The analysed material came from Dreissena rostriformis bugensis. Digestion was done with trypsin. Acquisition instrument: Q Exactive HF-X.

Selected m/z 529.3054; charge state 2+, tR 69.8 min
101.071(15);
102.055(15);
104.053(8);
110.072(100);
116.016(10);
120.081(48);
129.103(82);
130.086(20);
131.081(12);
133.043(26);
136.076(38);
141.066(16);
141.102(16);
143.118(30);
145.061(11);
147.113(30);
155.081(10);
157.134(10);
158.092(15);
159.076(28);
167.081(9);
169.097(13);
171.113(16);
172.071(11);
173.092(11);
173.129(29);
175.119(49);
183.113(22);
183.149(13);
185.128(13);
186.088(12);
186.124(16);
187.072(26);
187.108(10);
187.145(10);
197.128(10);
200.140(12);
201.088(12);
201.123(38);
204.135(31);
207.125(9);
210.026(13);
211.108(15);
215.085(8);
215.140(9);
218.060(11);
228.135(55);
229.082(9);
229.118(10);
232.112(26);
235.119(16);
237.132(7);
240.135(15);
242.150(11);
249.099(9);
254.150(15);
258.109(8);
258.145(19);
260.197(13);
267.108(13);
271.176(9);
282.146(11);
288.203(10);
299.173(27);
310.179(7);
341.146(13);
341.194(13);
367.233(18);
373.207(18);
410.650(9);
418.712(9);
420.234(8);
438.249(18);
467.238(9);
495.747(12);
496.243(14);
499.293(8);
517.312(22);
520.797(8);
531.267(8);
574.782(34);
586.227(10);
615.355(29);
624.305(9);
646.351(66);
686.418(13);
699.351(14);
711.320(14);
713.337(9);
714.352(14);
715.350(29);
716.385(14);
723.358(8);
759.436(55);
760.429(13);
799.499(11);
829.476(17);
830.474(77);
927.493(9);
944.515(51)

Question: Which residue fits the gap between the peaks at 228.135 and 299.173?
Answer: The distance between the peaks is 71.038, which fits the residue mass of alanine (A), 71.037.

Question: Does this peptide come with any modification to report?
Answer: No modification to report.

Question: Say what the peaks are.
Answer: imm. Q = 101.07, imm. E = 102.06, y1-NH3 = 158.09, y1 = 175.12, a2 = 200.14, b2-NH3 = 211.11, b2 = 228.14, a3 = 271.18, b3-NH3 = 282.15, y2 = 288.20, b3 = 299.17, y4-H2O = 499.29, y4 = 517.31, prec-NH3^2 = 520.80, y5 = 646.35, y6 = 759.44, y7 = 830.47, y8-NH3 = 927.49, y8 = 944.52

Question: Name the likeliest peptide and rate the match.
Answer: INALEQTLR
Assignment confidence: firm, 99%
Not ruled out: none found

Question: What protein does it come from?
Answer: Uncharacterized protein (DPMN_148529, A0A9D4FBW9, Dreissena polymorpha), residues 208 to 216 (shared; other genes: 1).

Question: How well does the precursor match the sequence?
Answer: m/z (calc) = 529.3037; error = +3.3 ppm.

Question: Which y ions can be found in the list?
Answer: y1, y2, y4, y5, y6, y7 and y8.